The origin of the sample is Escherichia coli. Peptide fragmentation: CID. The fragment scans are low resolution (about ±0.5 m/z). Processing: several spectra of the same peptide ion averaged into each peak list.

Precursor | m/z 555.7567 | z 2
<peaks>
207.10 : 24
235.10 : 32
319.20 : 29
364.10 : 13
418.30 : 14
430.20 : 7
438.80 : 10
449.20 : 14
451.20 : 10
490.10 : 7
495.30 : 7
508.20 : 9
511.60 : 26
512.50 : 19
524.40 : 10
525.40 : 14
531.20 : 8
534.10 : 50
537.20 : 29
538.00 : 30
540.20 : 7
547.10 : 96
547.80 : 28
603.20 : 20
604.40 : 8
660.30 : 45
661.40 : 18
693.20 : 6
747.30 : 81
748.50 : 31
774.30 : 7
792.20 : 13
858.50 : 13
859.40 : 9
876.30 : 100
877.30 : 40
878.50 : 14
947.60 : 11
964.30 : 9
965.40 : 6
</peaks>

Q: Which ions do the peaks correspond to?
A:
ion	m/z
y3 +GDK	319.20
y4 +V	418.30
y6 +GQ	603.20
y7 +G	660.30
y8 +S	747.30
y9 +E	876.30
y9^2	438.80
y10 +A	947.60
b2 +YA	235.10
b3 +E	364.10
b4 +S	451.20
b5 +G	508.20
b7 +GQ	693.20
b8 +V	792.20
b10 +GD	964.30
b5-H2O	490.10
b8-H2O	774.30
a2	207.10
a6	537.20
parent-H2O^2	547.10
y7 iso1	661.40
y9 iso1	877.30
b10 iso1	965.40

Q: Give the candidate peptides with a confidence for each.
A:
#1 YAESGGQVGDK (high)

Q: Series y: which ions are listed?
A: y3, y4, y6, y7, y8, y9 and y10.